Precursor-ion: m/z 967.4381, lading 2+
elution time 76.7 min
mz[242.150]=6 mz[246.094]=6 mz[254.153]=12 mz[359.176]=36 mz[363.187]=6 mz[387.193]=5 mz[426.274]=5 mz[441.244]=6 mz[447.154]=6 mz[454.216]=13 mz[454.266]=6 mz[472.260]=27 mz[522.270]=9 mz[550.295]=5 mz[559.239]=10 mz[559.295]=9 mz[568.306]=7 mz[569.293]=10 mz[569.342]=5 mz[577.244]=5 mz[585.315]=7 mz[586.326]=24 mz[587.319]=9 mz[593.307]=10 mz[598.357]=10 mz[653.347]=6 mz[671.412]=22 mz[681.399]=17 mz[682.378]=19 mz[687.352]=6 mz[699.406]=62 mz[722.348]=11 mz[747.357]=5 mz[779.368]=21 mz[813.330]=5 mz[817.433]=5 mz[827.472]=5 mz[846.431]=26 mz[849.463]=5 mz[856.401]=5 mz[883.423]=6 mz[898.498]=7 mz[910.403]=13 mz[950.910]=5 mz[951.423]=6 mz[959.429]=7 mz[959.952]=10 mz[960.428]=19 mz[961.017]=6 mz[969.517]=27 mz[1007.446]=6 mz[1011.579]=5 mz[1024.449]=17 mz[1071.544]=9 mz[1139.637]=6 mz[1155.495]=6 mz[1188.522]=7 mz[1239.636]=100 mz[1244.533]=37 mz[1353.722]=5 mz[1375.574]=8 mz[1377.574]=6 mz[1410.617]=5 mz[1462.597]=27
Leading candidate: AC(+71.04)LISMGYNMGEAEFAR
Probability correct: 0.99
Share of listed intensity explained: 30%
Backbone bonds with an ion: 12 of 16
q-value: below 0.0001
Measured neutral mass: 1932.862 Da
Stretches of unproven order: A1-C2, E14-R17
Explained peaks:
* 522.270 = y4
* 593.307 = y5
* 722.348 = y6
* 779.368 = y7
* 1244.533 = y11
* 1375.574 = y12
* 1462.597 = y13
* 246.094 = b2
* 359.176 = b3
* 472.260 = b4
* 559.295 = b5
* 747.357 = b7
* 910.403 = b8
* 1024.449 = b9
* 1155.495 = b10
* 1007.446 = b9-NH3

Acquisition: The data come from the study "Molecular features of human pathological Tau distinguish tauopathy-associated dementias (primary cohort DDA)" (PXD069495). The sample was prepared from Homo sapiens. Sample conditions: material: cerebral cortex; clinical group: chronic traumatic encephalopathy; extract: sarkosyl-insoluble fraction. Peptides were generated by digestion with trypsin. Run on timsTOF Pro.